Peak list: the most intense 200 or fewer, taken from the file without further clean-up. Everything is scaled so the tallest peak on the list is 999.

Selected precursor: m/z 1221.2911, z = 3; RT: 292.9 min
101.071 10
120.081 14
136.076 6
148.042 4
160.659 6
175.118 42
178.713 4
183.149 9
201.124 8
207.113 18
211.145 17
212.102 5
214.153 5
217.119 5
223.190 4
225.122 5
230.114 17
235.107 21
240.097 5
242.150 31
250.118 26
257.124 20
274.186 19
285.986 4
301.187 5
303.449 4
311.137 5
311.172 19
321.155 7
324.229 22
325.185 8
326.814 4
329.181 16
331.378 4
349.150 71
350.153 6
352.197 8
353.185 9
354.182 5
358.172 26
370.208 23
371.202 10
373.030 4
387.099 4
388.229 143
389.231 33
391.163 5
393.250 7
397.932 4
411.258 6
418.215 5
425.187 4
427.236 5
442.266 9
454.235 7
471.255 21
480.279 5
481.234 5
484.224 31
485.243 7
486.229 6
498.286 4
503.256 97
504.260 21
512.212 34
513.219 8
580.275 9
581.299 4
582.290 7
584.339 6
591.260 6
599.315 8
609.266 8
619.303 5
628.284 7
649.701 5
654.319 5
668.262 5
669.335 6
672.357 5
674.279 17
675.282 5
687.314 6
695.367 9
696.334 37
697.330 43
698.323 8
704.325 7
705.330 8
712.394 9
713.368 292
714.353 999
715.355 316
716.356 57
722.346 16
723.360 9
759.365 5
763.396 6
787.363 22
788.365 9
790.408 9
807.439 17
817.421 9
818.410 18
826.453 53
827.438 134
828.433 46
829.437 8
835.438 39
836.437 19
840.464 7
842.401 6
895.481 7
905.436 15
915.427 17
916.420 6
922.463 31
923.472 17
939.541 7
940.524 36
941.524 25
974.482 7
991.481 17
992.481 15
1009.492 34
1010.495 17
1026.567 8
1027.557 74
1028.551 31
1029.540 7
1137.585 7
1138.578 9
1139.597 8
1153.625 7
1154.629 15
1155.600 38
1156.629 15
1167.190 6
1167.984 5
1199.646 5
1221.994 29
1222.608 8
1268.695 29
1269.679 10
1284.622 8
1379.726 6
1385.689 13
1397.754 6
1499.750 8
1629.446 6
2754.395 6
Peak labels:
ion	m/z
y1	175.118
y2	274.186
y3	388.229
y4	503.256
y6	714.353
y7	827.438
y8	940.524
y9	1027.557
y10	1155.600
y11	1268.695
b2	235.107
b3	349.150
b4	512.212
b5	609.266
b6	722.346
b7	835.438
b8	922.463
b9	1009.492
y3-NH3	371.202
y4-H2O	485.243
y4-NH3	486.229
y6-NH3	697.330
y10-H2O	1137.585
y10-NH3	1138.578
y12-NH3	1379.726
b5-H2O	591.260
b6-NH3	705.330
b7-H2O	817.421
b7-NH3	818.410
b8-NH3	905.436
b9-H2O	991.481
a2	207.113
a3	321.155
a7	807.439
internal PL-CO	183.149
internal LS	201.124
internal PL	211.145
internal PN	212.102
internal IQ-CO	214.153
internal TQ	230.114
internal IQ	242.150
internal QQ	257.124
internal LQS-H2O	311.172
internal PLL	324.229
internal IPN	325.185
internal LQS	329.181
internal TQQ	358.172
internal QQL	370.208
internal DQF	391.163
internal PLLS	411.258
internal LQSL	442.266
internal QLTQ	471.255
internal PGDQFE	674.279
immonium Q	101.071
immonium F	120.081
immonium Y	136.076
b3 13C	350.153
y3 13C	389.231
y4 13C	504.260
b4 13C	513.219
internal PGDQFE 13C	675.282
y6 13C	715.355
y6 13C2	716.356
b7 13C	836.437
b8 13C	923.472
y8 13C	941.524
b9-H2O 13C	992.481
b9 13C	1010.495
Candidate: SFNYPLLSSPGDQFEIQLTQQLQSLIPNN[+0.9840]NVR
Posterior probability: 0.95
Modifications: deamidation on N29
Calculated monoisotopic mass: 3660.8424 Da
Precursor mass error: +2.5 ppm
Backbone bonds with an ion: 18 of 31
Order taken from the database: S1-F2, P10-Q21, P27-N28

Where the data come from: Sample species: Homo sapiens. Sample conditions: material: ejaculated spermatozoa. Protease used: trypsin. For these spectra the fragmentation method was HCD.